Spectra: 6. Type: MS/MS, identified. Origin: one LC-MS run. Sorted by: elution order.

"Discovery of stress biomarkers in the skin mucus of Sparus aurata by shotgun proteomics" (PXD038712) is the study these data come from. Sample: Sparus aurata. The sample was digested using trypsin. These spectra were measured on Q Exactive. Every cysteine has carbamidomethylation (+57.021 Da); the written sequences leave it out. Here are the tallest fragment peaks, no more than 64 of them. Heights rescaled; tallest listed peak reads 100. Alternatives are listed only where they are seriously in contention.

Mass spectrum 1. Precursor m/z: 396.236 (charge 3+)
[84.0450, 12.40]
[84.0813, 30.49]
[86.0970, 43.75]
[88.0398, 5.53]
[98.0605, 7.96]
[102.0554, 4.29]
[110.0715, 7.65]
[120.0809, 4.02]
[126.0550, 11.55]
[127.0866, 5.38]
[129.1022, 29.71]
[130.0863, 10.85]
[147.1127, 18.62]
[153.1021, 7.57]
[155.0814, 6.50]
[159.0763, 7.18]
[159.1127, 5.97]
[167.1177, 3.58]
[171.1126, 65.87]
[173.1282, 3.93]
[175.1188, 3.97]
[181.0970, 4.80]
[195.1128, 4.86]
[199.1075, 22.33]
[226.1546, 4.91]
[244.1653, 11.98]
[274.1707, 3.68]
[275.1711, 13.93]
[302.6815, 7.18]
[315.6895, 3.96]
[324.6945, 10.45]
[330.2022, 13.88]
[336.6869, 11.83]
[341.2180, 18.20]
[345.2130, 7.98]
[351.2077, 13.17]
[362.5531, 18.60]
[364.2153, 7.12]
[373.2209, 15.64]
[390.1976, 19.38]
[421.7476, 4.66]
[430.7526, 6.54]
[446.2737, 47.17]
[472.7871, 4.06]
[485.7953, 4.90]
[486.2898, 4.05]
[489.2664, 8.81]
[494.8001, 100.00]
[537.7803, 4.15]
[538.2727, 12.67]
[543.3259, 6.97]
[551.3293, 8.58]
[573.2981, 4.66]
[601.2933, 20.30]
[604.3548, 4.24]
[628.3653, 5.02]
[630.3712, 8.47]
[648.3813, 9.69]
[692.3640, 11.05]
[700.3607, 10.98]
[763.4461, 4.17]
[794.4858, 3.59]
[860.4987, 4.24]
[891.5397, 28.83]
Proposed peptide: TPPPVRPTPPK (confidence 0.99)
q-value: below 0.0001 | Residues the ladder does not order: V5-R6
What each peak is:
[84.0450, 12.40] = unassigned
[84.0813, 30.49] = Imm-K-NH3
[86.0970, 43.75] = unassigned
[88.0398, 5.53] = unassigned
[98.0605, 7.96] = unassigned
[102.0554, 4.29] = unassigned
[110.0715, 7.65] = unassigned
[120.0809, 4.02] = unassigned
[126.0550, 11.55] = unassigned
[127.0866, 5.38] = unassigned
[129.1022, 29.71] = y1-H2O+
[130.0863, 10.85] = y1-NH3+
[147.1127, 18.62] = y1+
[153.1021, 7.57] = unassigned
[155.0814, 6.50] = unassigned
[159.0763, 7.18] = unassigned
[159.1127, 5.97] = unassigned
[167.1177, 3.58] = int. PP-CO
[171.1126, 65.87] = y3++
[173.1282, 3.93] = unassigned
[175.1188, 3.97] = unassigned
[181.0970, 4.80] = b2-H2O+
[195.1128, 4.86] = int. PP
[199.1075, 22.33] = b2+
[226.1546, 4.91] = y2-H2O+
[244.1653, 11.98] = y2+
[274.1707, 3.68] = unassigned
[275.1711, 13.93] = unassigned
[302.6815, 7.18] = unassigned
[315.6895, 3.96] = b6-H2O++
[324.6945, 10.45] = b6++
[330.2022, 13.88] = y9+++
[336.6869, 11.83] = unassigned
[341.2180, 18.20] = y3+
[345.2130, 7.98] = unassigned
[351.2077, 13.17] = unassigned
[362.5531, 18.60] = y10+++
[364.2153, 7.12] = b7-H2O++
[373.2209, 15.64] = b7++
[390.1976, 19.38] = unassigned
[421.7476, 4.66] = unassigned
[430.7526, 6.54] = unassigned
[446.2737, 47.17] = y8++
[472.7871, 4.06] = unassigned
[485.7953, 4.90] = y9-H2O++
[486.2898, 4.05] = y9-NH3++
[489.2664, 8.81] = unassigned
[494.8001, 100.00] = y9++
[537.7803, 4.15] = unassigned
[538.2727, 12.67] = unassigned
[543.3259, 6.97] = y10++
[551.3293, 8.58] = int. PVRPT
[573.2981, 4.66] = unassigned
[601.2933, 20.30] = unassigned
[604.3548, 4.24] = unassigned
[628.3653, 5.02] = unassigned
[630.3712, 8.47] = b6-H2O+
[648.3813, 9.69] = b6+
[692.3640, 11.05] = unassigned
[700.3607, 10.98] = unassigned
[763.4461, 4.17] = unassigned
[794.4858, 3.59] = y7+
[860.4987, 4.24] = unassigned
[891.5397, 28.83] = y8+

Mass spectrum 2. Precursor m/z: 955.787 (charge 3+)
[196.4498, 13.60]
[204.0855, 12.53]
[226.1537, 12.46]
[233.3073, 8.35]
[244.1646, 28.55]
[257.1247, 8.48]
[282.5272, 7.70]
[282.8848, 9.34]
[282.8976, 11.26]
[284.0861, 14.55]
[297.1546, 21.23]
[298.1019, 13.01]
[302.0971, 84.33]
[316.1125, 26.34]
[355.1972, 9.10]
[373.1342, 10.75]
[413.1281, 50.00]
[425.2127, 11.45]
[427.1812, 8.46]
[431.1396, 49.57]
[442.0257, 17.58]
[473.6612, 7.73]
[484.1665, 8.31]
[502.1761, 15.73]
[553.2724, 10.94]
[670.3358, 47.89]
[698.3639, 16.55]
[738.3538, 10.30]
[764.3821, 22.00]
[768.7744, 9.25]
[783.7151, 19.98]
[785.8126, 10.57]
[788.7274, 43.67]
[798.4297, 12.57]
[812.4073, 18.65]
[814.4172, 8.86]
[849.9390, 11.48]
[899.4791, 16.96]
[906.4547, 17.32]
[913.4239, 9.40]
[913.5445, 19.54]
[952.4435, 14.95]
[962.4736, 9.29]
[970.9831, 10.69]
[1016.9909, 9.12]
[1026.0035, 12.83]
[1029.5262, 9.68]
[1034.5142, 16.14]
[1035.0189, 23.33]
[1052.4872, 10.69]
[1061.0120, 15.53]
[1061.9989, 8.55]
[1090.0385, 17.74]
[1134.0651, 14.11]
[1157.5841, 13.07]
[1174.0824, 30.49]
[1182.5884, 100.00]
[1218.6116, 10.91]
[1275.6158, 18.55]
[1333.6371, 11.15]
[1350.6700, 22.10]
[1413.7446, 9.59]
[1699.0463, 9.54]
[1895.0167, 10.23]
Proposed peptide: [+42.0106]-SGEDAPAQQQNAVDQKQETKPAEEPK (confidence 0.90)
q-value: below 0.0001 | Residues the ladder does not order: S1-E3, A7-Q8, N11-V13, D14-E18, P21-E24, P25-K26
What each peak is:
[196.4498, 13.60] = unassigned
[204.0855, 12.53] = unassigned
[226.1537, 12.46] = y2-H2O+
[233.3073, 8.35] = unassigned
[244.1646, 28.55] = y2+
[257.1247, 8.48] = int. QQ
[282.5272, 7.70] = unassigned
[282.8848, 9.34] = unassigned
[282.8976, 11.26] = unassigned
[284.0861, 14.55] = int. GED-H2O
[297.1546, 21.23] = int. PAQ
[298.1019, 13.01] = b3-H2O+
[302.0971, 84.33] = int. GED
[316.1125, 26.34] = b3+
[355.1972, 9.10] = y3-H2O+
[373.1342, 10.75] = int. GEDA
[413.1281, 50.00] = b4-H2O+
[425.2127, 11.45] = int. PAQQ
[427.1812, 8.46] = int. PAEE
[431.1396, 49.57] = b4+
[442.0257, 17.58] = unassigned
[473.6612, 7.73] = unassigned
[484.1665, 8.31] = b5-H2O+
[502.1761, 15.73] = b5+
[553.2724, 10.94] = int. PAQQQ
[670.3358, 47.89] = y6+
[698.3639, 16.55] = unassigned
[738.3538, 10.30] = unassigned
[764.3821, 22.00] = y13++
[768.7744, 9.25] = unassigned
[783.7151, 19.98] = unassigned
[785.8126, 10.57] = unassigned
[788.7274, 43.67] = unassigned
[798.4297, 12.57] = y7+
[812.4073, 18.65] = unassigned
[814.4172, 8.86] = unassigned
[849.9390, 11.48] = unassigned
[899.4791, 16.96] = y8+
[906.4547, 17.32] = y16++
[913.4239, 9.40] = unassigned
[913.5445, 19.54] = unassigned
[952.4435, 14.95] = unassigned
[962.4736, 9.29] = unassigned
[970.9831, 10.69] = unassigned
[1016.9909, 9.12] = unassigned
[1026.0035, 12.83] = y18-NH3++
[1029.5262, 9.68] = unassigned
[1034.5142, 16.14] = y18++
[1035.0189, 23.33] = y18++ 13C
[1052.4872, 10.69] = unassigned
[1061.0120, 15.53] = unassigned
[1061.9989, 8.55] = unassigned
[1090.0385, 17.74] = y19-NH3++
[1134.0651, 14.11] = y20++
[1157.5841, 13.07] = unassigned
[1174.0824, 30.49] = y21-NH3++
[1182.5884, 100.00] = y21++
[1218.6116, 10.91] = unassigned
[1275.6158, 18.55] = y23++
[1333.6371, 11.15] = unassigned
[1350.6700, 22.10] = unassigned
[1413.7446, 9.59] = unassigned
[1699.0463, 9.54] = unassigned
[1895.0167, 10.23] = unassigned

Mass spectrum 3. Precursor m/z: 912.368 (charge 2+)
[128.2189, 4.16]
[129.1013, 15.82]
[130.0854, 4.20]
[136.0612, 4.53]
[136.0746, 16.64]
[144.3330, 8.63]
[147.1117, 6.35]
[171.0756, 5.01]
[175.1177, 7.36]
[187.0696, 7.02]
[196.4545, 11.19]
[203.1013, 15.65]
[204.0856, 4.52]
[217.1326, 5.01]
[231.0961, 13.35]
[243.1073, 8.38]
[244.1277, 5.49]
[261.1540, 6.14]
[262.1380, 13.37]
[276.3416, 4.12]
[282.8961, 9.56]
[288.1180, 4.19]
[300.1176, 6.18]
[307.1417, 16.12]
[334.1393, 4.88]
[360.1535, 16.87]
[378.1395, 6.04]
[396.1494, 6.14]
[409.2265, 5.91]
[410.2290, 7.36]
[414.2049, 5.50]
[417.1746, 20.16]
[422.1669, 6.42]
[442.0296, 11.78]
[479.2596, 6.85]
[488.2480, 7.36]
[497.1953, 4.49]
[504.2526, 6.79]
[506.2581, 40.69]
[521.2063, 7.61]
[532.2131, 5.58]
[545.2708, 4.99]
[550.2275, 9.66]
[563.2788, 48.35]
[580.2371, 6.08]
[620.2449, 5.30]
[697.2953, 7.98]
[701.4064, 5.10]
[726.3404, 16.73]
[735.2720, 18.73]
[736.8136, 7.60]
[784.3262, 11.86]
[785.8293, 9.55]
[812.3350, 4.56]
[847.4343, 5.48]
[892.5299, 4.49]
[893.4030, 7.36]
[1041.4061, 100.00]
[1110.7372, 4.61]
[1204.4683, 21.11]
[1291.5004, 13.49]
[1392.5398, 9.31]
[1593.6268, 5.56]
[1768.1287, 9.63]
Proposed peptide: TEGGSTSYPCSFQDCK (confidence 0.99)
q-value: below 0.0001 | Residues the ladder does not order: T1-E2, G4-S5, P9-C10
What each peak is:
[128.2189, 4.16] = unassigned
[129.1013, 15.82] = y1-H2O+
[130.0854, 4.20] = y1-NH3+
[136.0612, 4.53] = unassigned
[136.0746, 16.64] = Imm-Y
[144.3330, 8.63] = unassigned
[147.1117, 6.35] = y1+
[171.0756, 5.01] = unassigned
[175.1177, 7.36] = unassigned
[187.0696, 7.02] = unassigned
[196.4545, 11.19] = unassigned
[203.1013, 15.65] = a2+
[204.0856, 4.52] = unassigned
[217.1326, 5.01] = unassigned
[231.0961, 13.35] = b2+
[243.1073, 8.38] = unassigned
[244.1277, 5.49] = unassigned
[261.1540, 6.14] = unassigned
[262.1380, 13.37] = unassigned
[276.3416, 4.12] = unassigned
[282.8961, 9.56] = unassigned
[288.1180, 4.19] = b3+
[300.1176, 6.18] = unassigned
[307.1417, 16.12] = y2+
[334.1393, 4.88] = unassigned
[360.1535, 16.87] = unassigned
[378.1395, 6.04] = unassigned
[396.1494, 6.14] = unassigned
[409.2265, 5.91] = unassigned
[410.2290, 7.36] = unassigned
[414.2049, 5.50] = unassigned
[417.1746, 20.16] = unassigned
[422.1669, 6.42] = y3+
[442.0296, 11.78] = unassigned
[479.2596, 6.85] = unassigned
[488.2480, 7.36] = unassigned
[497.1953, 4.49] = unassigned
[504.2526, 6.79] = unassigned
[506.2581, 40.69] = unassigned
[521.2063, 7.61] = y8++
[532.2131, 5.58] = y4-H2O+
[545.2708, 4.99] = unassigned
[550.2275, 9.66] = y4+
[563.2788, 48.35] = unassigned
[580.2371, 6.08] = unassigned
[620.2449, 5.30] = b7+
[697.2953, 7.98] = y5+
[701.4064, 5.10] = unassigned
[726.3404, 16.73] = unassigned
[735.2720, 18.73] = int. PCSFQD
[736.8136, 7.60] = unassigned
[784.3262, 11.86] = y6+
[785.8293, 9.55] = unassigned
[812.3350, 4.56] = unassigned
[847.4343, 5.48] = unassigned
[892.5299, 4.49] = unassigned
[893.4030, 7.36] = unassigned
[1041.4061, 100.00] = y8+
[1110.7372, 4.61] = unassigned
[1204.4683, 21.11] = y9+
[1291.5004, 13.49] = y10+
[1392.5398, 9.31] = y11+
[1593.6268, 5.56] = y14+
[1768.1287, 9.63] = unassigned

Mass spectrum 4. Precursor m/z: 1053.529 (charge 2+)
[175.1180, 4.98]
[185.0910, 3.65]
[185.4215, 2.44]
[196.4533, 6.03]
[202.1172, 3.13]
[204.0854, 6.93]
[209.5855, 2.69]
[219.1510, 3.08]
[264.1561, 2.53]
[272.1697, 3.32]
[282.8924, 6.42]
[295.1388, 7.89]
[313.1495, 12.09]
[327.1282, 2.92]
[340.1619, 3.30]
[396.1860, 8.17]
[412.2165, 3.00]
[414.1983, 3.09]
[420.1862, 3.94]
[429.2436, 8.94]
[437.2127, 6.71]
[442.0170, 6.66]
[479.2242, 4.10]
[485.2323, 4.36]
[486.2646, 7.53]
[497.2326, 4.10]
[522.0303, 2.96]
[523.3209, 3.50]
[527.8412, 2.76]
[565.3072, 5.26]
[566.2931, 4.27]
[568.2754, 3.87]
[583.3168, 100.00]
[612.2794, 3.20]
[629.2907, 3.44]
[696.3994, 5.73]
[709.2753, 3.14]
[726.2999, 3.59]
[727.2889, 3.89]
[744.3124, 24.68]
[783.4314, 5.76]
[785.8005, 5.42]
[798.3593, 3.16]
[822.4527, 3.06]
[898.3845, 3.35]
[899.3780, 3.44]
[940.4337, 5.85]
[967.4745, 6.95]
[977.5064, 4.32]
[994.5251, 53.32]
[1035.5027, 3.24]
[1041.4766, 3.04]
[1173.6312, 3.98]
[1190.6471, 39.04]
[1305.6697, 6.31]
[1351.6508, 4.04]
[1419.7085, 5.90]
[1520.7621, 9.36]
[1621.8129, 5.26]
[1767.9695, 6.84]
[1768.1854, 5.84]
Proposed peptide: ATPSQTTNDPVPNSLPGPNAK (confidence 0.99)
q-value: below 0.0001 | Residues the ladder does not order: A1-T2, P3-Q5, P10-V11, P12-N13, P18-K21
What each peak is:
[175.1180, 4.98] = unassigned
[185.0910, 3.65] = int. PS
[185.4215, 2.44] = unassigned
[196.4533, 6.03] = unassigned
[202.1172, 3.13] = unassigned
[204.0854, 6.93] = unassigned
[209.5855, 2.69] = unassigned
[219.1510, 3.08] = unassigned
[264.1561, 2.53] = unassigned
[272.1697, 3.32] = unassigned
[282.8924, 6.42] = unassigned
[295.1388, 7.89] = int. PSQ-H2O
[313.1495, 12.09] = int. PSQ
[327.1282, 2.92] = int. NDP
[340.1619, 3.30] = int. GPNA
[396.1860, 8.17] = unassigned
[412.2165, 3.00] = y4-NH3+
[414.1983, 3.09] = int. TPSQ
[420.1862, 3.94] = unassigned
[429.2436, 8.94] = y4+
[437.2127, 6.71] = int. PGPNA
[442.0170, 6.66] = unassigned
[479.2242, 4.10] = unassigned
[485.2323, 4.36] = b5+
[486.2646, 7.53] = y5+
[497.2326, 4.10] = unassigned
[522.0303, 2.96] = unassigned
[523.3209, 3.50] = unassigned
[527.8412, 2.76] = unassigned
[565.3072, 5.26] = unassigned
[566.2931, 4.27] = y6-NH3+
[568.2754, 3.87] = unassigned
[583.3168, 100.00] = y6+
[612.2794, 3.20] = unassigned
[629.2907, 3.44] = unassigned
[696.3994, 5.73] = y7+
[709.2753, 3.14] = unassigned
[726.2999, 3.59] = unassigned
[727.2889, 3.89] = unassigned
[744.3124, 24.68] = unassigned
[783.4314, 5.76] = y8+
[785.8005, 5.42] = unassigned
[798.3593, 3.16] = unassigned
[822.4527, 3.06] = unassigned
[898.3845, 3.35] = b9-H2O+
[899.3780, 3.44] = unassigned
[940.4337, 5.85] = unassigned
[967.4745, 6.95] = y19++
[977.5064, 4.32] = y10-NH3+
[994.5251, 53.32] = y10+
[1035.5027, 3.24] = unassigned
[1041.4766, 3.04] = unassigned
[1173.6312, 3.98] = unassigned
[1190.6471, 39.04] = y12+
[1305.6697, 6.31] = y13+
[1351.6508, 4.04] = unassigned
[1419.7085, 5.90] = y14+
[1520.7621, 9.36] = y15+
[1621.8129, 5.26] = y16+
[1767.9695, 6.84] = unassigned
[1768.1854, 5.84] = unassigned

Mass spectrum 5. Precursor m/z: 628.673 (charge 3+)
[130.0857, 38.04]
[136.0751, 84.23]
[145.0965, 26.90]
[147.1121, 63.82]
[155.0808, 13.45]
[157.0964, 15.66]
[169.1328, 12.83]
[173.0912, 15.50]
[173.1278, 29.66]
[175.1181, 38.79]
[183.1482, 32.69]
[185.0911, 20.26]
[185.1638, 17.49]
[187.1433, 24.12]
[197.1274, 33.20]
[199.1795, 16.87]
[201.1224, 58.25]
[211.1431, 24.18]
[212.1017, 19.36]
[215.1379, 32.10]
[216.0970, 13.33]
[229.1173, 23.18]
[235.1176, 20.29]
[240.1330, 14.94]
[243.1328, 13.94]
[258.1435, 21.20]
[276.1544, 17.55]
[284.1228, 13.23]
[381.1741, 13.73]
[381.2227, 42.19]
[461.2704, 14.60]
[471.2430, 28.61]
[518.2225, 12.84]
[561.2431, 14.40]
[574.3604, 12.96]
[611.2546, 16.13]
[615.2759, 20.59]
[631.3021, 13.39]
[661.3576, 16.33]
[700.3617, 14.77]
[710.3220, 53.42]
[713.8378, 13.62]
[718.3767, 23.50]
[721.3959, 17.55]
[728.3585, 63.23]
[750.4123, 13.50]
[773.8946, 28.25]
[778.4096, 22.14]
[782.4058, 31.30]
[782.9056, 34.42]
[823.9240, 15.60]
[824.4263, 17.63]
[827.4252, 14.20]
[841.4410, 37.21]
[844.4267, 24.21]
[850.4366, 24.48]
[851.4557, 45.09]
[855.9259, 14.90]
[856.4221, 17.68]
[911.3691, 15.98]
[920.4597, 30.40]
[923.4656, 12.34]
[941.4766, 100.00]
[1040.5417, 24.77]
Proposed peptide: MAVDHGVPLITNYQVVK (confidence 0.90)
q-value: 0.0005 | Residues the ladder does not order: M1-G6, P8-L9, N12-Q14
What each peak is:
[130.0857, 38.04] = y1-NH3+
[136.0751, 84.23] = Imm-Y
[145.0965, 26.90] = unassigned
[147.1121, 63.82] = y1+
[155.0808, 13.45] = unassigned
[157.0964, 15.66] = unassigned
[169.1328, 12.83] = unassigned
[173.0912, 15.50] = unassigned
[173.1278, 29.66] = y3++
[175.1181, 38.79] = unassigned
[183.1482, 32.69] = unassigned
[185.0911, 20.26] = unassigned
[185.1638, 17.49] = unassigned
[187.1433, 24.12] = unassigned
[197.1274, 33.20] = unassigned
[199.1795, 16.87] = unassigned
[201.1224, 58.25] = unassigned
[211.1431, 24.18] = unassigned
[212.1017, 19.36] = unassigned
[215.1379, 32.10] = unassigned
[216.0970, 13.33] = unassigned
[229.1173, 23.18] = unassigned
[235.1176, 20.29] = unassigned
[240.1330, 14.94] = unassigned
[243.1328, 13.94] = unassigned
[258.1435, 21.20] = unassigned
[276.1544, 17.55] = unassigned
[284.1228, 13.23] = unassigned
[381.1741, 13.73] = unassigned
[381.2227, 42.19] = unassigned
[461.2704, 14.60] = unassigned
[471.2430, 28.61] = unassigned
[518.2225, 12.84] = unassigned
[561.2431, 14.40] = unassigned
[574.3604, 12.96] = unassigned
[611.2546, 16.13] = b6+
[615.2759, 20.59] = unassigned
[631.3021, 13.39] = unassigned
[661.3576, 16.33] = unassigned
[700.3617, 14.77] = unassigned
[710.3220, 53.42] = b7+
[713.8378, 13.62] = unassigned
[718.3767, 23.50] = unassigned
[721.3959, 17.55] = unassigned
[728.3585, 63.23] = unassigned
[750.4123, 13.50] = y6+
[773.8946, 28.25] = unassigned
[778.4096, 22.14] = unassigned
[782.4058, 31.30] = unassigned
[782.9056, 34.42] = unassigned
[823.9240, 15.60] = unassigned
[824.4263, 17.63] = unassigned
[827.4252, 14.20] = unassigned
[841.4410, 37.21] = unassigned
[844.4267, 24.21] = unassigned
[850.4366, 24.48] = unassigned
[851.4557, 45.09] = y7+
[855.9259, 14.90] = unassigned
[856.4221, 17.68] = unassigned
[911.3691, 15.98] = unassigned
[920.4597, 30.40] = b9+
[923.4656, 12.34] = unassigned
[941.4766, 100.00] = unassigned
[1040.5417, 24.77] = unassigned
Likely interfering peptide: LPPGEYAIVPSTFQPHK, charge 3, m/z 627.67; its peaks: b2+ 211.1431, y3+ 381.2227, b7+ 728.3585, b8+ 841.4410, y7+ 844.4267, y8+ 941.4766, y9+ 1040.5417

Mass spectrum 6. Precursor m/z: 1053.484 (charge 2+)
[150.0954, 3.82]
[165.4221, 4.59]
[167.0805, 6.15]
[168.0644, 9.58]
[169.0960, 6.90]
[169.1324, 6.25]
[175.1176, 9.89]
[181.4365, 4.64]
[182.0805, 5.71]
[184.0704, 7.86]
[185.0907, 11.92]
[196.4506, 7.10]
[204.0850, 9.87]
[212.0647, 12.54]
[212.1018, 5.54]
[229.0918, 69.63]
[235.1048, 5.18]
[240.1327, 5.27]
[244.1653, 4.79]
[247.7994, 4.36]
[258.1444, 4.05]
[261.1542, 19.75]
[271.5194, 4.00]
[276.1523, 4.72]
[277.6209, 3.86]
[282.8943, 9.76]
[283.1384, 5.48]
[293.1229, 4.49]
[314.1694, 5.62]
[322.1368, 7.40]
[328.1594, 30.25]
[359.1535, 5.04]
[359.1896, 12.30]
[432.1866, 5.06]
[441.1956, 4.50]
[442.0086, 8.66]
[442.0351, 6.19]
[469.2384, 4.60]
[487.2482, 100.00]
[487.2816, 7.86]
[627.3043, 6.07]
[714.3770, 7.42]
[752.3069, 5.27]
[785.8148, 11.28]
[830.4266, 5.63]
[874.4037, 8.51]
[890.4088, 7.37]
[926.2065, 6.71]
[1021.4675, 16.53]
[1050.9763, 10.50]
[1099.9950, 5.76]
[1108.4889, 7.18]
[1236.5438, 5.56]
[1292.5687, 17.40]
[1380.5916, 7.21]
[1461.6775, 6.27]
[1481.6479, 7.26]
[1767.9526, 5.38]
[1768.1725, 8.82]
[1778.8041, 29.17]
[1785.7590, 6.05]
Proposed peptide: NNVPSLTNNMFCAGVPEGGK (confidence 0.90)
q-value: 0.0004 | Residues the ladder does not order: P4-L6, N8-M10, A13-V15, P16-E17, G18-K20
What each peak is:
[150.0954, 3.82] = unassigned
[165.4221, 4.59] = unassigned
[167.0805, 6.15] = int. PS-H2O
[168.0644, 9.58] = unassigned
[169.0960, 6.90] = unassigned
[169.1324, 6.25] = unassigned
[175.1176, 9.89] = unassigned
[181.4365, 4.64] = unassigned
[182.0805, 5.71] = unassigned
[184.0704, 7.86] = unassigned
[185.0907, 11.92] = int. PS
[196.4506, 7.10] = unassigned
[204.0850, 9.87] = unassigned
[212.0647, 12.54] = b2-NH3+
[212.1018, 5.54] = unassigned
[229.0918, 69.63] = b2+
[235.1048, 5.18] = unassigned
[240.1327, 5.27] = unassigned
[244.1653, 4.79] = unassigned
[247.7994, 4.36] = unassigned
[258.1444, 4.05] = unassigned
[261.1542, 19.75] = y3+
[271.5194, 4.00] = unassigned
[276.1523, 4.72] = unassigned
[277.6209, 3.86] = unassigned
[282.8943, 9.76] = unassigned
[283.1384, 5.48] = unassigned
[293.1229, 4.49] = unassigned
[314.1694, 5.62] = unassigned
[322.1368, 7.40] = unassigned
[328.1594, 30.25] = b3+
[359.1535, 5.04] = unassigned
[359.1896, 12.30] = unassigned
[432.1866, 5.06] = unassigned
[441.1956, 4.50] = unassigned
[442.0086, 8.66] = unassigned
[442.0351, 6.19] = unassigned
[469.2384, 4.60] = y5-H2O+
[487.2482, 100.00] = y5+
[487.2816, 7.86] = unassigned
[627.3043, 6.07] = int. PSLTNN
[714.3770, 7.42] = y8+
[752.3069, 5.27] = unassigned
[785.8148, 11.28] = unassigned
[830.4266, 5.63] = unassigned
[874.4037, 8.51] = y9+
[890.4088, 7.37] = unassigned
[926.2065, 6.71] = unassigned
[1021.4675, 16.53] = y10+
[1050.9763, 10.50] = unassigned
[1099.9950, 5.76] = unassigned
[1108.4889, 7.18] = unassigned
[1236.5438, 5.56] = unassigned
[1292.5687, 17.40] = unassigned
[1380.5916, 7.21] = y13+
[1461.6775, 6.27] = unassigned
[1481.6479, 7.26] = y14+
[1767.9526, 5.38] = unassigned
[1768.1725, 8.82] = unassigned
[1778.8041, 29.17] = y17+
[1785.7590, 6.05] = unassigned